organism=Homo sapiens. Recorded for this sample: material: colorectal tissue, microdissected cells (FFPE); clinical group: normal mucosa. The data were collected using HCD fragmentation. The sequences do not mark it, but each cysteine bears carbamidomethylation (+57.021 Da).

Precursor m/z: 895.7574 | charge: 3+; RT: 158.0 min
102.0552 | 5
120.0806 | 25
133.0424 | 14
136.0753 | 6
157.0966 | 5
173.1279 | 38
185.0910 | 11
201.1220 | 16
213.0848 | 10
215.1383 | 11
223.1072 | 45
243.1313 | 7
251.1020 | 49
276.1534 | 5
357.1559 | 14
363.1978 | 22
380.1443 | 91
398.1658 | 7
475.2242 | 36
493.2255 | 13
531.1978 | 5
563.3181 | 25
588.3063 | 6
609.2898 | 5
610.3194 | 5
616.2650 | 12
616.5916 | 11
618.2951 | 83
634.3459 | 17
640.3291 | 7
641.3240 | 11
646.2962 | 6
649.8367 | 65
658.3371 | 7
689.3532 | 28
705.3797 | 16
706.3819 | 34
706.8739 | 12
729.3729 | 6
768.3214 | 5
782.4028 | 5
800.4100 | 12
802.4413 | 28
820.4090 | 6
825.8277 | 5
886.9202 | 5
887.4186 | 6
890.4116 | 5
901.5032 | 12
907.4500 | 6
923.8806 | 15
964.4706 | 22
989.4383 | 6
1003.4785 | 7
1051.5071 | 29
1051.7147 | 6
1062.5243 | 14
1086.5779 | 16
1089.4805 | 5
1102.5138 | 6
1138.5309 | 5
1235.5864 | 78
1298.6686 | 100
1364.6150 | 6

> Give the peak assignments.
y3 +RTS 363.1978
y5 +SI 563.3181
y6 +A 634.3459
y7 +A 705.3797
y8 +D 820.4090
y9 +S 907.4500
y10 +G 964.4706
y11 +S 1051.5071
y12 +S 1138.5309
y13 +P 1235.5864
y13(2+) 618.2951
y14 +E 1364.6150
b7 658.3371
b8 +A 729.3729
b9 +A 800.4100
y9-17 890.4116
y13-18(2+) 609.2898
b7-18 640.3291
b9-18 782.4028
E immonium 102.0552
F immonium 120.0806
C(cam) immonium 133.0424

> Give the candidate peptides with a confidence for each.
LASGETVAAFCLTEPSSGSDAASIRTS (0.99)

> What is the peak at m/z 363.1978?
The ion y3 gives the peak at m/z 363.1978; it corresponds to the last 3 residues (RTS), charge 1+.

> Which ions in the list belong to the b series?
b7, b8 and b9.

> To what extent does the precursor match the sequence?
By calculation the m/z is 895.7606, which means an error of -3.6 ppm.

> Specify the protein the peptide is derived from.
Very long-chain specific acyl-CoA dehydrogenase, mitochondrial (ACADVL, P49748), residues 205 to 231.